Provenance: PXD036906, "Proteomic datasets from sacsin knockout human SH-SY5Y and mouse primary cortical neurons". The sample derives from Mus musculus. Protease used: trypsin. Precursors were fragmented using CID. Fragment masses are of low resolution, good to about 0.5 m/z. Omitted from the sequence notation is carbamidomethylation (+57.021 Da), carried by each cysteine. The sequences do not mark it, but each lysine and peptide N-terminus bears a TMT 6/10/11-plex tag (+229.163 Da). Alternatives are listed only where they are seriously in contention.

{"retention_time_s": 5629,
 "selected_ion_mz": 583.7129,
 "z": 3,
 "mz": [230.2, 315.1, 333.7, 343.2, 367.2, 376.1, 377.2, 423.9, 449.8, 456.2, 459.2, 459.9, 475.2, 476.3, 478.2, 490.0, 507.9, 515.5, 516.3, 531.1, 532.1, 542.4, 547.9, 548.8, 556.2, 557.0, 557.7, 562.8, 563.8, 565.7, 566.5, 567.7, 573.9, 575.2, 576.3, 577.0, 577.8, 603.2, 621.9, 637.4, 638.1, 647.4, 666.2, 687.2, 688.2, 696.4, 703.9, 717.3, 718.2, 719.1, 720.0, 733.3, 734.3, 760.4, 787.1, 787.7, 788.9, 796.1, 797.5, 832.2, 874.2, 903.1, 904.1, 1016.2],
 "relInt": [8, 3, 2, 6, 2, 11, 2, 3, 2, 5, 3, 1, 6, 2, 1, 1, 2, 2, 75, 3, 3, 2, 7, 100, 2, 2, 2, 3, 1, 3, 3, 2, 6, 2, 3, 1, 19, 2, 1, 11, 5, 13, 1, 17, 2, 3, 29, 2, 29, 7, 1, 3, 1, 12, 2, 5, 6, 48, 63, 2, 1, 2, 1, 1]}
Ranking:
1. ILFDNAIKK, 0.99
PTMs: only the fixed ones
Precursor error: -0.0 ppm
Share of listed intensity explained: 41%
Bonds covered: 7 of 8
Protein: Asparagine synthetase [glutamine-hydrolyzing] (Asns, Q61024)
Order not shown by the fragments: A6-I7
Peak labels: 315.1: a1; 343.2: b1; 367.2: y2(2+); 376.1: y1; 377.2: y1+i; 456.2: b2; 459.2: y4(2+); 516.3: y5(2+); 573.9: y6(2+); 577.8: p-H2O(3+); 603.2: b3; 647.4: y7(2+); 687.2: b8(2+); 703.9: y8(2+); 718.2: b4; 719.1: b4+i; 733.3: y2; 734.3: y2+i; 832.2: b5